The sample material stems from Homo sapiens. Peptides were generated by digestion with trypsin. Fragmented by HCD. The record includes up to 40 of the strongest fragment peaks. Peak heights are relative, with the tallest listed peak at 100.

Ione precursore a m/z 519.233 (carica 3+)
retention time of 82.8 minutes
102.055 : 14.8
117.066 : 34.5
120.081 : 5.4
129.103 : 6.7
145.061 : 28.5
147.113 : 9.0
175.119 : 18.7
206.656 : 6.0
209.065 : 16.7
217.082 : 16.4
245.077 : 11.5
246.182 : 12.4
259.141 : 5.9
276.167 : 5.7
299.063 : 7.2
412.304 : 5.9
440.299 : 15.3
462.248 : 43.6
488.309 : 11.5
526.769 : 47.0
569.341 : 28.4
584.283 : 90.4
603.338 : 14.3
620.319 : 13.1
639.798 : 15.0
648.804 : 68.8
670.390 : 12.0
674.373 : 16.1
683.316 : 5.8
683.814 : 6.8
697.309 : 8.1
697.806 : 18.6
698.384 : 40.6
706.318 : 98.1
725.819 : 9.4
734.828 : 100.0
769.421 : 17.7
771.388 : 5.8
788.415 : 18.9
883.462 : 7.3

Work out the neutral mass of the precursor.
1554.677 Da [(m/z − 1.00728) × 3].

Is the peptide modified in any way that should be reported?
Yes, this peptide carries deamidation on N3.

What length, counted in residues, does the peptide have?
13 amino acid residues.

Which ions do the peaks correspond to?
734.83 [y12^2+], 706.32 [y11^2+], 584.28 [y9^2+], 648.80 [y10^2+], 526.77 [y8^2+], 462.25 [y7^2+], 117.07 [a2], 145.06 [b2], 175.12 [y1], 697.81 [y11-NH3^2+], 217.08 [int(N[Deamidated]E-CO)], 639.80 [y10-H2O^2+], 102.06 [E immonium], 620.32 [y5], 245.08 [int(N[Deamidated]E)], 725.82 [y12-H2O^2+], 697.31 [y11-H2O^2+], 259.14 [y2-NH3], 276.17 [y2], 120.08 [F immonium]

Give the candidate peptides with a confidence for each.
#1 SGN[Deamidated]EDEFRNMVTR (99%)

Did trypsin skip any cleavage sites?
Number missed: 1, directly after R8.

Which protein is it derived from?
Pancreatic alpha-amylase (AMY2A, P04746), residues 88 to 100; number of other genes with the same peptide: 4.

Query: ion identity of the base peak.
The ion at m/z 734.828 is y12^2+, corresponding to the last 12 residues (GNEDEFRNMVTR), charge 2+.